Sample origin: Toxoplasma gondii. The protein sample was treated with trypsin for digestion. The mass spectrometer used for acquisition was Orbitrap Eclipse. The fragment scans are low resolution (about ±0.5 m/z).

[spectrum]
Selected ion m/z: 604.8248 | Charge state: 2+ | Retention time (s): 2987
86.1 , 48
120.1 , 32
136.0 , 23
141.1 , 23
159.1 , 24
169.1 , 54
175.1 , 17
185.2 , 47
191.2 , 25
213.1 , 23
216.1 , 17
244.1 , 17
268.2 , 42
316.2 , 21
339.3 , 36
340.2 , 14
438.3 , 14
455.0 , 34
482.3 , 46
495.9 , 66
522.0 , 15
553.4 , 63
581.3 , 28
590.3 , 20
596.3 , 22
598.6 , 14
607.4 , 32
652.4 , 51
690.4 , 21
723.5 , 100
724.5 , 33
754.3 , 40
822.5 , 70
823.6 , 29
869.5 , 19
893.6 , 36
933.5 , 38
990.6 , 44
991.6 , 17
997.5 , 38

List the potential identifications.
FAPAVAVAGYSR [confident]

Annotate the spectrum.
175.1 -> y1; 482.3 -> y4; 553.4 -> y5; 652.4 -> y6; 723.5 -> y7; 822.5 -> y8; 893.6 -> y9; 990.6 -> y10; 495.9 -> y10(2+); 316.2 -> b3; 244.1 -> y2-H2O; 438.3 -> y9-H2O(2+); 191.2 -> a2; 136.0 -> imm(Y); 724.5 -> y7+i; 823.6 -> y8+i; 991.6 -> y10+i

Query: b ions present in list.
b3.

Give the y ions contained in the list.
y1, y4, y5, y6, y7, y8, y9 and y10.

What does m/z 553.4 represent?
m/z 553.4: y5, the last 5 residues (AGYSR), charge 1+.

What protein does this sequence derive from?
Uncharacterized protein (TGME49_243200, A0A125YT41), residues 408 to 419.